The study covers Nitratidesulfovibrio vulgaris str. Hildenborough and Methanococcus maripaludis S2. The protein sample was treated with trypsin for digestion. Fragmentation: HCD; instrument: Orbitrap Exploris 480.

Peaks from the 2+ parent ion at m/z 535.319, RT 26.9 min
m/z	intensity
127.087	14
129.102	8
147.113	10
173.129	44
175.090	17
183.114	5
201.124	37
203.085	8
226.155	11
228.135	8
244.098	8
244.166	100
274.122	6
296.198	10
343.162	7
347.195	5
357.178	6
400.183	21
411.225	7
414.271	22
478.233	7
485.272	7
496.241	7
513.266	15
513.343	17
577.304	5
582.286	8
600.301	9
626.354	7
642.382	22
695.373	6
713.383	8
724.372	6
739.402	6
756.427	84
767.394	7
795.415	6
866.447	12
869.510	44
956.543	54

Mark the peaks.
| m/z | ion |
|---|---|
| 129.102 | y1-H2O |
| 147.113 | y1 |
| 173.129 | a2 |
| 183.114 | b2-H2O |
| 201.124 | b2 |
| 226.155 | y2-H2O |
| 228.135 | IN internal |
| 244.166 | y2 |
| 296.198 | b3-H2O |
| 343.162 | NEV internal |
| 357.178 | INE internal |
| 400.183 | NEVG internal |
| 411.225 | b4-NH3 |
| 414.271 | y4 |
| 513.343 | y5 |
| 642.382 | y6 |
| 695.373 | b7-H2O |
| 713.383 | b7 |
| 739.402 | y7-NH3 |
| 756.427 | y7 |
| 869.510 | y8 |
| 956.543 | y9 |

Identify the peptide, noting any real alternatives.
LSINEVGIPK, probability 99%
Looks chimeric with: AMAAFVMAEK (2+, m/z 534.77): b2 203.085, b3 274.122, y3 347.195, y4 478.233, y5 577.304, y6 724.372, y8 866.447